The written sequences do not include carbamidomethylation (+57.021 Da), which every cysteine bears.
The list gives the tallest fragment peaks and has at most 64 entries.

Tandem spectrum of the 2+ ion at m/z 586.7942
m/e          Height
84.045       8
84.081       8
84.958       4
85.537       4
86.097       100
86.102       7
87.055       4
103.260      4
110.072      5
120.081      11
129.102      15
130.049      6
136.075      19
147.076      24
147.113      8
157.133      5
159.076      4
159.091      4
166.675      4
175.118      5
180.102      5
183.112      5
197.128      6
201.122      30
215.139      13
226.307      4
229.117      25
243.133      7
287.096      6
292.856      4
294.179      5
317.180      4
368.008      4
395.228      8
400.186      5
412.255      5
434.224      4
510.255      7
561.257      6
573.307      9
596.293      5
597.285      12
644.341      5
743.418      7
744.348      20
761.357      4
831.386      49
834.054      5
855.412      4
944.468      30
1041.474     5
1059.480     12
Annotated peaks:
147.113,y1 +K
294.179,y2 +F
395.228,y3 +T
510.255,y4 +D
597.285,y5 +S
744.348,y6 +F
831.386,y7 +S
944.468,y8 +L
1059.480,y9 +D
229.117,b2 +LD
129.102,y1-H2O
1041.474,y9-H2O
201.122,a2
84.081,imm. K-NH3
86.097,imm. L/I
120.081,imm. F
Best candidate: LDLSFSDTFK (99%)
Mods: none
Calculated mass: 1171.5761 Da
Error: -1.9 ppm
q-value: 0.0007
Residues whose order the peaks leave open: none

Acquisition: The protease here was trypsin. Fragment spectra were generated by HCD and measured on Q Exactive HF.